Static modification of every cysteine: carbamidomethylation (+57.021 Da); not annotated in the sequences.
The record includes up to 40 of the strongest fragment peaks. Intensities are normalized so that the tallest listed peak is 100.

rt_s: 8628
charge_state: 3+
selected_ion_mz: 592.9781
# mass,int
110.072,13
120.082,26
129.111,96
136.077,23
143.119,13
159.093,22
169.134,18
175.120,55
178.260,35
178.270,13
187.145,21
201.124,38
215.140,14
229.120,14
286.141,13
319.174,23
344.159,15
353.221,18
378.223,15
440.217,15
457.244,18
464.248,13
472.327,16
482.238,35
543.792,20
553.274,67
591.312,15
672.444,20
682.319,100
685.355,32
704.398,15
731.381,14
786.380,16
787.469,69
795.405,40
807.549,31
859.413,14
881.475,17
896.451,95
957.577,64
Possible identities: {"ASANILDPVTIEAYGSR": "99%"}
Mass error: +4.0 ppm; Source protein: Ribosome-recycling factor (frr, Q2K8Y4); Position in protein: 33-49; Protein's organism: Rhizobium etli; Observed mass: 1775.912 Da
Fragment matches: {"682.319": "y6", "896.451": "y8", "553.274": "y5", "175.120": "y1", "795.405": "y7", "201.124": "VT internal", "482.238": "y4", "685.355": "b7", "136.077": "imm. Y", "319.174": "y3", "187.145": "TI-28 internal", "457.244": "b5", "881.475": "b9", "440.217": "b5-17", "344.159": "b4", "215.140": "TI internal", "229.120": "LD internal"}

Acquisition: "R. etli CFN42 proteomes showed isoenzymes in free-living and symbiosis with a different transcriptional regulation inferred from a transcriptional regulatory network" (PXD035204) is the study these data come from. The biological material was derived from Rhizobium etli CFN 42. Recorded for this sample: strain: CFN42; material: bacteroids from root nodules; setting: symbiosis with Phaseolus vulgaris; time: 18 days post-inoculation. The proteins had been digested by trypsin. Peptides were fragmented with HCD and the spectra were recorded on LTQ.